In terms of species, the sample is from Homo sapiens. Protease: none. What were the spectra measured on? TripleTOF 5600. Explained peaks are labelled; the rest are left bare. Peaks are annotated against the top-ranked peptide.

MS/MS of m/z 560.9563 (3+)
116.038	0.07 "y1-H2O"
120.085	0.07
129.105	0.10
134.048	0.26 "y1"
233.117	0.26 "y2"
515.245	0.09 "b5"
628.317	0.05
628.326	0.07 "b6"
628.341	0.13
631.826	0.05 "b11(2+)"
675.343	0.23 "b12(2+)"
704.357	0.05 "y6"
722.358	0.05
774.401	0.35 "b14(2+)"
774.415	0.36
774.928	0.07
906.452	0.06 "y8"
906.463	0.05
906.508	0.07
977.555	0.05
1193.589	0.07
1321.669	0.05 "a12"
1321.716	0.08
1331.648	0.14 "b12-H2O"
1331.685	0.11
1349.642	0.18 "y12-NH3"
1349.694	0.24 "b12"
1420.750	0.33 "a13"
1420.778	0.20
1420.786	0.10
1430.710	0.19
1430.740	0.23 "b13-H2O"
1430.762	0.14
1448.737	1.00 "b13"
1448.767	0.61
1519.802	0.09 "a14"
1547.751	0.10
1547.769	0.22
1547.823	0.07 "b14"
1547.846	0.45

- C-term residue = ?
  Aspartate, D.

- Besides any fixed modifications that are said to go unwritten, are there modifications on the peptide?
  None.

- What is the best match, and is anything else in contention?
  1. KGEEALFTTRESVVD - near certain

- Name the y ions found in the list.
  y1, y2, y6 and y8.